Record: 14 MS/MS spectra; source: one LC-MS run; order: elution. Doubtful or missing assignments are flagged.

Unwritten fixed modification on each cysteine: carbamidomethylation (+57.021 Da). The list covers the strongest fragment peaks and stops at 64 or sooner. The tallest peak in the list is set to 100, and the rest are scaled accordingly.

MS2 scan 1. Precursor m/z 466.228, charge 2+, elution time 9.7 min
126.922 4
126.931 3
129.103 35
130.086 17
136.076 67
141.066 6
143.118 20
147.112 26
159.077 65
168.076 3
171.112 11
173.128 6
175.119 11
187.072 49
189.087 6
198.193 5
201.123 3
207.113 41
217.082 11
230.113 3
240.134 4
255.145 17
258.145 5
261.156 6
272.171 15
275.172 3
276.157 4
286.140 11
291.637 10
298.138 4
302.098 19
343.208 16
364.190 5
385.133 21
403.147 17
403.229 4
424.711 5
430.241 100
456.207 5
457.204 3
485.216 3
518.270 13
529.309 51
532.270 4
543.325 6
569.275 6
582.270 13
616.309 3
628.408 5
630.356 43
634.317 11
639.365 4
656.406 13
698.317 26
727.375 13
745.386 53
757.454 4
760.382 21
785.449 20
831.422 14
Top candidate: DADTVSAPR (confidence 99%)
Modifications: none; Source protein: Na(+)/H(+) exchange regulatory cofactor NHE-RF2 (SLC9A3R2, A0A2B4RGC1); Peptide ends: one end was not made by the enzyme
Peak identities: 159.077 is a2, 173.128 is internal TV-CO, 175.119 is y1, 187.072 is b2, 189.087 is internal DT-CO, 201.123 is internal TV, 207.113 is y4-NH3++, 217.082 is internal DT, 240.134 is internal VSA-H2O, 255.145 is y2-NH3, 258.145 is internal VSA, 272.171 is y2, 302.098 is b3, 343.208 is y3, 364.190 is y7-H2O++, 385.133 is b4-H2O, 403.147 is b4, 430.241 is y4, 529.309 is y5, 630.356 is y6, 727.375 is y7-H2O, 745.386 is y7

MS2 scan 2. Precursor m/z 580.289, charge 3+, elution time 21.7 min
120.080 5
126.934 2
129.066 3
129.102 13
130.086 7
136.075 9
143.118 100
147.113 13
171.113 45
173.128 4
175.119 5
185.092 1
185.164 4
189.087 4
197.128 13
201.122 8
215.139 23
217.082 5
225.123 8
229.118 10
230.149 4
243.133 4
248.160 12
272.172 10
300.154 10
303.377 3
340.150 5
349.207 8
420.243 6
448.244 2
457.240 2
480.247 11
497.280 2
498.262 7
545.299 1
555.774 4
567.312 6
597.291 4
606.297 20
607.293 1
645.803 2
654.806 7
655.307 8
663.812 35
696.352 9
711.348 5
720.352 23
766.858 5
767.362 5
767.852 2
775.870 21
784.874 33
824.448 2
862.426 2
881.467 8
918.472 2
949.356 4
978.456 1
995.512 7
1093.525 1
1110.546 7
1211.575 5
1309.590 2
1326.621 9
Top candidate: AVEIDTDNGKEFATTK (confidence 99%)
Modifications: none; Peptide ends: one end was not made by the enzyme
Peak identities: 120.080 is imm(F), 129.102 is y1-H2O, 130.086 is y1-NH3, 143.118 is a2, 147.113 is y1, 171.113 is b2, 189.087 is internal DT-CO, 201.122 is internal VE-CO, 215.139 is internal EI-CO, 217.082 is internal DT, 225.123 is internal EI-H2O, 229.118 is internal VE, 230.149 is y2-H2O, 243.133 is internal EI, 248.160 is y2, 300.154 is b3, 349.207 is y3, 420.243 is y4, 498.262 is y9++, 555.774 is y10++, 567.312 is y5, 597.291 is y11-H2O++, 606.297 is y11++, 654.806 is y12-H2O++, 655.307 is y12-H2O++ 13C, 663.812 is y12++, 696.352 is y6, 711.348 is y13-H2O++, 720.352 is y13++, 775.870 is y14-H2O++, 784.874 is y14++, 824.448 is y7, 881.467 is y8, 995.512 is y9, 1110.546 is y10, 1211.575 is y11, 1309.590 is y12-NH3, 1326.621 is y12

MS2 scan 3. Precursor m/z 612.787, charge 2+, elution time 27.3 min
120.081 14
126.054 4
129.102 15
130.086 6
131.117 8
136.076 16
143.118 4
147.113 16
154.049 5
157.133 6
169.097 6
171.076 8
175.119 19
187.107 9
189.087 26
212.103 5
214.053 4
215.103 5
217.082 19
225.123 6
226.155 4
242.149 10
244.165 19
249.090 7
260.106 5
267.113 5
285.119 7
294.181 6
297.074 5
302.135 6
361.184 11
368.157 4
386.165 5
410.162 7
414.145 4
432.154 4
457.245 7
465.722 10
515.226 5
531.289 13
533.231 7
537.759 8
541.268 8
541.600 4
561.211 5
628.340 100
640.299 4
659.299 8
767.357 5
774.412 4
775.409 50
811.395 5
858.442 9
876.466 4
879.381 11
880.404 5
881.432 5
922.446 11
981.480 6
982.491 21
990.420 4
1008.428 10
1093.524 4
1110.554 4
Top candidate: GGSTM[Oxidation]FPGIADR (confidence 99%)
Modifications: oxidation on M5; Peptide ends: one end was not made by the enzyme
Peak identities: 120.081 is imm(F), 175.119 is y1, 242.149 is internal GIA, 285.119 is b4-H2O, 361.184 is y3, 386.165 is b5-CH4SO, 432.154 is b5-H2O, 457.245 is y4-NH3, 531.289 is y5, 533.231 is b6-CH4SO, 628.340 is y6, 775.409 is y7, 858.442 is y8-CH4SO, 922.446 is y8

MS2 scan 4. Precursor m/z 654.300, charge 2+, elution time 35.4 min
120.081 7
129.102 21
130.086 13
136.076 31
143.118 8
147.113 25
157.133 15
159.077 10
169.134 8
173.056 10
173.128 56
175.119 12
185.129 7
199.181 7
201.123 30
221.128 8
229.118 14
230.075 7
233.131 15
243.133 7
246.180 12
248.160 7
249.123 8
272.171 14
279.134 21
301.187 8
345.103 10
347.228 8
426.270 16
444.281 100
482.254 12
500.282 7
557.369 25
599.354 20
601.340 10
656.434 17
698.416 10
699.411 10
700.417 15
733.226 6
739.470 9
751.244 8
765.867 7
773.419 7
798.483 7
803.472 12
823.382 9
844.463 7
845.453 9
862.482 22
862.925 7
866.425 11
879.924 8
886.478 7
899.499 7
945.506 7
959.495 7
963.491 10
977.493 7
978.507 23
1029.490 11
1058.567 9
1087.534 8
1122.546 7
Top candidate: N[Deamidated]GGDCM[Oxidation]VLPTVK (confidence 98%)
Modifications: deamidation on N1 and oxidation on M6
Peak identities: 129.102 is y1-H2O, 130.086 is y1-NH3, 147.113 is y1, 173.056 is b2, 230.075 is b3, 246.180 is y2, 345.103 is b4, 347.228 is y3, 426.270 is y4-H2O, 444.281 is y4, 482.254 is y8++, 557.369 is y5, 656.434 is y6, 733.226 is b7-H2O, 739.470 is y7-CH4SO, 751.244 is b7, 803.472 is y7, 899.499 is y8-CH4SO, 963.491 is y8

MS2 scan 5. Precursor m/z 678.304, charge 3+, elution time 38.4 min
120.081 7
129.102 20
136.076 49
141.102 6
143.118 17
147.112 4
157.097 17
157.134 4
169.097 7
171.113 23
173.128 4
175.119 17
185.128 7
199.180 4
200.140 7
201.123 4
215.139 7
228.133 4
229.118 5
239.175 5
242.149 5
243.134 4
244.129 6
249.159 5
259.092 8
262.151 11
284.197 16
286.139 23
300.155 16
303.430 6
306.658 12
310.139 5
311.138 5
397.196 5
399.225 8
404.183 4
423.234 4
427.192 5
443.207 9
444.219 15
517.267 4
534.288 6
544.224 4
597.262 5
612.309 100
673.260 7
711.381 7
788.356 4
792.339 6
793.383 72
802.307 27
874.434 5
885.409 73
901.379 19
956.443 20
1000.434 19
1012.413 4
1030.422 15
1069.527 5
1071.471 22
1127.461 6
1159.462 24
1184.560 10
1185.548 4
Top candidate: AE[Methyl]AEEEEVEEYVPAPGDR (confidence 80%)
Peak identities: 136.076 is imm(Y), 175.119 is y1, 286.139 is b3, 306.658 is y6++, 427.192 is y4-NH3, 444.219 is y4, 544.224 is b5, 612.309 is y6, 673.260 is b6, 711.381 is y7, 802.307 is b7, 874.434 is y8, 901.379 is b8, 1012.413 is b9-H2O, 1030.422 is b9, 1159.462 is b10

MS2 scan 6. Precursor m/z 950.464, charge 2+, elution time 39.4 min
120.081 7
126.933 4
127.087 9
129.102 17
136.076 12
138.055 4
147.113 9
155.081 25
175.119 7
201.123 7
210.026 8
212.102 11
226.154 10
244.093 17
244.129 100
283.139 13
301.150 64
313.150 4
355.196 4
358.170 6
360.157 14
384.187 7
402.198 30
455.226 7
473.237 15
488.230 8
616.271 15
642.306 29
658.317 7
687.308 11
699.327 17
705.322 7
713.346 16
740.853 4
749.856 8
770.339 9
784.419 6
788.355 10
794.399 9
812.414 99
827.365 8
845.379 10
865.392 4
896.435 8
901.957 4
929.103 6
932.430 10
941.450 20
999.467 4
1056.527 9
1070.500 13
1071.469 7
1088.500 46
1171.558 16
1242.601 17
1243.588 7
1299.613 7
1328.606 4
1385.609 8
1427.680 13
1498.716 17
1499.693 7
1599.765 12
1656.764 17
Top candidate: LGPKDSDVPFDAGQATGPGA (confidence 99%)
Modifications: none; Peptide ends: one end was not made by the enzyme
Peak identities: 120.081 is imm(F), 127.087 is internal GP-CO, 155.081 is internal GP, 212.102 is internal GPG, 226.154 is internal PK, 244.093 is internal DAG, 244.129 is y3, 283.139 is y4-H2O, 301.150 is y4, 313.150 is internal TGPG, 358.170 is internal GQAT, 360.157 is internal PFD, 384.187 is y5-H2O, 402.198 is y5, 455.226 is y6-H2O, 473.237 is y6, 616.271 is internal PFDAGQ, 642.306 is internal PKDSDV, 658.317 is y8, 713.346 is b7, 740.853 is b15-H2O++, 749.856 is b15++, 784.419 is a8, 794.399 is b8-H2O, 812.414 is b8, 941.450 is parent-H2O++, 1056.527 is b10, 1071.469 is y12-NH3, 1088.500 is y12, 1171.558 is b11, 1242.601 is b12, 1299.613 is b13, 1427.680 is b14, 1498.716 is b15, 1599.765 is b16

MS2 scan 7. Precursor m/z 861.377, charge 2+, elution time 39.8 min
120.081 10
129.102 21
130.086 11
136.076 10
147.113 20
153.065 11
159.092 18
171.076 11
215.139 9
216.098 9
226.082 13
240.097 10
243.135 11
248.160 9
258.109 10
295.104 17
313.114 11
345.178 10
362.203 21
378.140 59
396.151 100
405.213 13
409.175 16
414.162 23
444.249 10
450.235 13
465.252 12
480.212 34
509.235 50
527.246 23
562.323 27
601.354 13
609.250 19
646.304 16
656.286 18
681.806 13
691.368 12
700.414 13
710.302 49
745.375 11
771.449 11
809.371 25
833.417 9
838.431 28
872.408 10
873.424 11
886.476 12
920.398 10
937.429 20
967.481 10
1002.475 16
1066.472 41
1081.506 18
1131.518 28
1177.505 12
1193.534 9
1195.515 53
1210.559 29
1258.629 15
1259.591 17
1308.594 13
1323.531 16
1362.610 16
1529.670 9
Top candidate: AN[Ammonia-loss]GSTLEEQVTEAM[Oxidation]DK (confidence 70%)
Peak identities: 129.102 is y1-H2O, 130.086 is y1-NH3, 147.113 is y1, 215.139 is internal TL, 226.082 is b3, 240.097 is internal EQ-H2O, 243.135 is internal LE, 258.109 is internal EQ, 295.104 is b4-H2O, 313.114 is b4, 345.178 is y3-CH4SO, 396.151 is b5-H2O, 409.175 is y3, 414.162 is b5, 480.212 is y4, 509.235 is b6-H2O, 527.246 is b6, 609.250 is y5, 646.304 is y6-CH4SO, 656.286 is b7, 710.302 is y6, 745.375 is y7-CH4SO, 809.371 is y7, 920.398 is y8-NH3, 937.429 is y8, 1002.475 is y9-CH4SO, 1066.472 is y9, 1131.518 is y10-CH4SO, 1177.505 is y10-H2O, 1195.515 is y10, 1308.594 is y11

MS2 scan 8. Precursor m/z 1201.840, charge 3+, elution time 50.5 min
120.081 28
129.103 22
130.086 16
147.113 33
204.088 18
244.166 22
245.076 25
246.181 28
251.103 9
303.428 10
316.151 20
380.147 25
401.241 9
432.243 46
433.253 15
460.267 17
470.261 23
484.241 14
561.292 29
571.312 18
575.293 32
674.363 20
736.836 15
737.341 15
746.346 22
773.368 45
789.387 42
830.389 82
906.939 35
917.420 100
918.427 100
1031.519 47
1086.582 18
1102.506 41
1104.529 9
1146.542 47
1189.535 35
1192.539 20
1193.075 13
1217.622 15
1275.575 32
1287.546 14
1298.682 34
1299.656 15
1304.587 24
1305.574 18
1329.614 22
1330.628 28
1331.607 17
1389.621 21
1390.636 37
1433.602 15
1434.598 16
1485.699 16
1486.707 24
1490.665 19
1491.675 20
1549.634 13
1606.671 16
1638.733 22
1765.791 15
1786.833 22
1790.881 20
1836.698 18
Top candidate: FRGVDVDELDENTFQDDGDEDSGQSGPDEGEVK as its M+3 isotope (confidence 85%); FRGVDVDELDEN[Deamidated]TFQDDGDEDSGQSGPDEGEVK as its M+2 isotope (confidence 10%)
Modifications: none
Peak identities (best match): 120.081 is imm(F), 129.103 is y1-H2O, 130.086 is y1-NH3, 147.113 is y1, 245.076 is internal DE, 246.181 is y2, 432.243 is y4, 460.267 is b4, 561.292 is y5, 575.293 is b5, 674.363 is b6, 736.836 is b13-H2O++, 737.341 is b13-H2O++ 13C, 773.368 is y7, 789.387 is b7, 830.389 is y8, 917.420 is y9, 918.427 is b8, 1031.519 is b9, 1102.506 is y11, 1146.542 is b10, 1189.535 is y12, 1275.575 is b11, 1287.546 is y13-NH3, 1389.621 is b12, 1390.636 is b12 13C, 1433.602 is y14, 1434.598 is y14 13C, 1490.665 is b13, 1491.675 is b13 13C, 1765.791 is b15

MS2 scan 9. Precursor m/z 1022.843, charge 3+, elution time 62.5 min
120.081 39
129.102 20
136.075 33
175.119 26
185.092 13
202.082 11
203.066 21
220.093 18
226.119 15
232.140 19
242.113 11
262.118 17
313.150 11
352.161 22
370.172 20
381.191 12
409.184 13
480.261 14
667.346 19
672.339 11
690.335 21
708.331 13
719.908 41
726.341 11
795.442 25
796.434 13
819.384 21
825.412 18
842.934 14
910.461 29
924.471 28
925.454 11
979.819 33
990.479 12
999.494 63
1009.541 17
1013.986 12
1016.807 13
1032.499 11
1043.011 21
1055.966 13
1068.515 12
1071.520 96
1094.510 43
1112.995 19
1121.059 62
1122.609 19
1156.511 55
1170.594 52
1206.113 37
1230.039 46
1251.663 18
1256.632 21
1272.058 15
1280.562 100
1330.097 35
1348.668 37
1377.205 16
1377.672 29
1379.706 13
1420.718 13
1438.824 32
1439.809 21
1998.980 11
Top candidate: AGPSGPSTAVVGSPQETYQELVDKSEYLR as its M+1 isotope (confidence 99%)
Modifications: none
Peak identities: 136.075 is imm(Y), 175.119 is y1, 185.092 is internal PS, 226.119 is b3, 242.113 is internal GPS, 313.150 is b4, 352.161 is b5-H2O, 370.172 is b5, 667.346 is y5, 708.331 is b9-H2O, 726.341 is b9, 795.442 is y6, 825.412 is b10, 910.461 is y7, 924.471 is b11, 979.819 is y27+++, 990.479 is y16-H2O++, 999.494 is y16++, 1009.541 is y8, 1043.011 is y17++, 1068.515 is b13, 1071.520 is y18++, 1121.059 is y19++, 1122.609 is y9, 1170.594 is y20++, 1206.113 is y21++, 1251.663 is y10, 1256.632 is y22++, 1348.668 is y24++, 1377.205 is y25++, 1379.706 is y11, 1420.718 is y26++

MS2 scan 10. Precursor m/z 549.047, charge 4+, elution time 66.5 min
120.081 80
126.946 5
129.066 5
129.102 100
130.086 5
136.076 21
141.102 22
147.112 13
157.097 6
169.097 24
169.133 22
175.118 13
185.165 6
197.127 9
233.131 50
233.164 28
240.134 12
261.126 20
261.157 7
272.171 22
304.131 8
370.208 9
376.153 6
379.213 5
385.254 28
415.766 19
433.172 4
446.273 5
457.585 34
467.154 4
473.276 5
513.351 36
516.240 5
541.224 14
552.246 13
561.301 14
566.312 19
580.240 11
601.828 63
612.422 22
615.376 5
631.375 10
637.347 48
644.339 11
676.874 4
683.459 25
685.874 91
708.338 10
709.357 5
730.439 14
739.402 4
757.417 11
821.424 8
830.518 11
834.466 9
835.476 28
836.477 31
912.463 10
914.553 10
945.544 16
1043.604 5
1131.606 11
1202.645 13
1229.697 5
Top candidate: M[Oxidation]LDGFKIPAAGEDFAVKLPR as its M+2 isotope (confidence 99%)
Modifications: oxidation on M1
Peak identities: 120.081 is imm(F), 129.066 is internal AG, 141.102 is internal PA-CO, 169.097 is internal PA, 175.118 is y1, 197.127 is b2-CH4SO, 233.131 is a2, 240.134 is internal PAA, 261.126 is b2, 272.171 is y2, 376.153 is b3, 385.254 is y3, 415.766 is y7++, 433.172 is b4, 446.273 is internal GFKI, 457.585 is y13+++, 473.276 is y8++, 513.351 is y4, 516.240 is b5-CH4SO, 541.224 is internal PAAGED, 552.246 is a5, 566.312 is y10++, 580.240 is b5, 601.828 is y11++, 612.422 is y5, 637.347 is y12++, 644.339 is y18+++, 676.874 is y13-H2O++, 683.459 is y6, 685.874 is y13++, 708.338 is b6, 757.417 is b7-CH4SO, 821.424 is b7, 830.518 is y7, 945.544 is y8, 1131.606 is y10, 1202.645 is y11

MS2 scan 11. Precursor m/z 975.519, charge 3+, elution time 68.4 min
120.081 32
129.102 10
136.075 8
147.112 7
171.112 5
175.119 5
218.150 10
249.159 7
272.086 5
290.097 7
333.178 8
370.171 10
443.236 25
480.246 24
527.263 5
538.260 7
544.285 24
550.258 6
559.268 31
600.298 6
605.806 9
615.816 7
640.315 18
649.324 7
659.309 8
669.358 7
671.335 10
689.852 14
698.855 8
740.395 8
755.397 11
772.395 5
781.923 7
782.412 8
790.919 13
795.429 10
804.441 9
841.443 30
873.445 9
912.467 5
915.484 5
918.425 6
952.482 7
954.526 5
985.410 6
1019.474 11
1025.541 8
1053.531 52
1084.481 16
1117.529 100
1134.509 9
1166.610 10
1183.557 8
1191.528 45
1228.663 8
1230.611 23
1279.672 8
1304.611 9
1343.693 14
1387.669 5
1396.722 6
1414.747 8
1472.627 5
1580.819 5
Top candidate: GLADEKGGLPSNASVLAILPM[Oxidation]TLDTPGNR as its M+1 isotope (confidence 95%)
Modifications: oxidation on M21
Peak identities: 171.112 is b2, 175.119 is y1, 370.171 is internal PSNA, 443.236 is y4, 527.263 is y5-NH3, 544.285 is y5, 550.258 is y10-H2O++, 559.268 is y10++, 605.806 is b13++, 615.816 is y11++, 640.315 is b14-H2O++, 649.324 is b14++, 659.309 is y6, 671.335 is b7, 689.852 is b15-H2O++, 698.855 is b15++, 755.397 is b16++, 772.395 is y7, 782.412 is b17-NH3++, 790.919 is b17++, 841.443 is b9, 873.445 is y8, 1053.531 is y10-CH4SO, 1117.529 is y10, 1166.610 is y11-CH4SO, 1230.611 is y11, 1343.693 is y12, 1396.722 is b15, 1414.747 is y13, 1580.819 is b17

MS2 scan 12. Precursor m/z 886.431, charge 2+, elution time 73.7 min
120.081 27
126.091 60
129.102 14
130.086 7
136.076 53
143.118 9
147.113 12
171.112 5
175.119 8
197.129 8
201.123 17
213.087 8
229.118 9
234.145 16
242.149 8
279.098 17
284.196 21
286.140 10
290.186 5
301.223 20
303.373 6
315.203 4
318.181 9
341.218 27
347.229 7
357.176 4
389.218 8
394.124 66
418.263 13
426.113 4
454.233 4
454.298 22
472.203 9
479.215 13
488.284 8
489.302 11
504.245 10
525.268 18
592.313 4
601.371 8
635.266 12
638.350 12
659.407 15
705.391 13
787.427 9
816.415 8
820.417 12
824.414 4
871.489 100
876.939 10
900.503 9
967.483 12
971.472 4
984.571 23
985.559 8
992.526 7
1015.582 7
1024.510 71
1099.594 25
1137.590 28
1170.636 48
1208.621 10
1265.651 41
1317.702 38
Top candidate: YDDIGAIGFDLW[Dioxidation]QVK (confidence 85%)
Modifications: dioxidation on W12; Source protein: Calreticulin (CALR, A0A2B4SGP5)
Peak identities: 120.081 is imm(F), 129.102 is y1-H2O, 130.086 is y1-NH3, 136.076 is imm(Y), 147.113 is y1, 242.149 is internal IGA, 279.098 is b2, 286.140 is internal DIG, 318.181 is internal IGF, 357.176 is internal DIGA, 389.218 is internal AIGF, 394.124 is b3, 504.245 is y8-NH3++, 592.313 is y4, 635.266 is b6, 705.391 is y5, 820.417 is y6, 967.483 is y7, 1024.510 is y8, 1137.590 is y9, 1208.621 is y10, 1265.651 is y11

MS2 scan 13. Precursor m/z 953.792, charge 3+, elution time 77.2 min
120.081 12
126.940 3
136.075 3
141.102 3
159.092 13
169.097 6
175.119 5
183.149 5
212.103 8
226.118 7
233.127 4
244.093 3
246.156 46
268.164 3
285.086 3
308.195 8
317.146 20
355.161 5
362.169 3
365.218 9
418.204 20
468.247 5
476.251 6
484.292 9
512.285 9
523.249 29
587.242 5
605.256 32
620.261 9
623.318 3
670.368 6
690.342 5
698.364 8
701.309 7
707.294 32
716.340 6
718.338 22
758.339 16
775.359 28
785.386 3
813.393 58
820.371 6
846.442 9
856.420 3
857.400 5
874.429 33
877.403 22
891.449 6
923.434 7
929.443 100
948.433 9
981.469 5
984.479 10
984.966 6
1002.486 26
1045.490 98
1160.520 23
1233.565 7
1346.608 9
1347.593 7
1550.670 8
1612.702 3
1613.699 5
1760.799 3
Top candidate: AFE[Methyl]NELGVQPPLGFWDPAGLSSDGDAR (confidence 55%); AFENE[Methyl]LGVQPPLGFWDPAGLSSDGDAR (confidence 5%)
Peak identities (best match): 120.081 is imm(F), 141.102 is internal PA-CO, 159.092 is imm(W), 169.097 is internal PA, 175.119 is y1, 226.118 is internal QP, 244.093 is internal NE, 246.156 is y2, 268.164 is internal PLG, 308.195 is internal PPL, 362.169 is b3, 365.218 is internal PPLG, 418.204 is y4, 512.285 is internal PPLGF, 523.249 is y11++, 587.242 is b5-H2O, 605.256 is b5, 620.261 is y6, 690.342 is a6, 698.364 is internal PPLGFW, 701.309 is b6-NH3, 707.294 is y7, 716.340 is internal PLGFWD, 718.338 is b6, 758.339 is b7-NH3, 775.359 is b7, 820.371 is y8, 856.420 is b8-H2O, 857.400 is b8-NH3, 874.429 is b8, 877.403 is y9, 929.443 is y18++, 948.433 is y10, 984.479 is b9-H2O, 984.966 is y19-NH3++, 1002.486 is b9, 1045.490 is y11, 1160.520 is y12, 1346.608 is y13, 1550.670 is y15, 1760.799 is y17

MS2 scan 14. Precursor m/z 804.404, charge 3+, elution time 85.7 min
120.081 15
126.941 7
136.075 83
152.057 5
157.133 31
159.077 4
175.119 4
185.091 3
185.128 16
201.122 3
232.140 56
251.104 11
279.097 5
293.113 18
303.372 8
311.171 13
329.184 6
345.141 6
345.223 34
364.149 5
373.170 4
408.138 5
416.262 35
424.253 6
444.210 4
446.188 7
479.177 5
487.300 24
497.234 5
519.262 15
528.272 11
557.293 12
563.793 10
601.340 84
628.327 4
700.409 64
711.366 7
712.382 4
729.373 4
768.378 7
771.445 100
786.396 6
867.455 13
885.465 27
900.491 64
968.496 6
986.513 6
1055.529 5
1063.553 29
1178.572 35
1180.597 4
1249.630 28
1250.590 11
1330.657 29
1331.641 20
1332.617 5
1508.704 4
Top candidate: AIGSVDSNGVTSAADYEAVNAALGR as its M+3 isotope (confidence 75%); AIGSVDSN[Deamidated]GVTSAADYEAVNAALGR as its M+2 isotope (confidence 15%)
Peak identities (best match): 136.075 is imm(Y), 157.133 is a2, 159.077 is internal SA, 175.119 is y1, 185.128 is b2, 201.122 is internal VT, 232.140 is y2, 251.104 is internal DY-CO, 279.097 is internal DY, 293.113 is internal YE, 311.171 is b4-H2O, 329.184 is b4, 345.141 is internal SAAD, 345.223 is y3, 364.149 is internal YEA, 408.138 is internal DYE, 416.262 is y4, 479.177 is internal ADYE, 487.300 is y5, 601.340 is y6, 700.409 is y7, 771.445 is y8, 900.491 is y9, 1063.553 is y10, 1178.572 is y11, 1249.630 is y12, 1508.704 is b16

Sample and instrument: The proteins had been digested by trypsin. Fragmentation by HCD.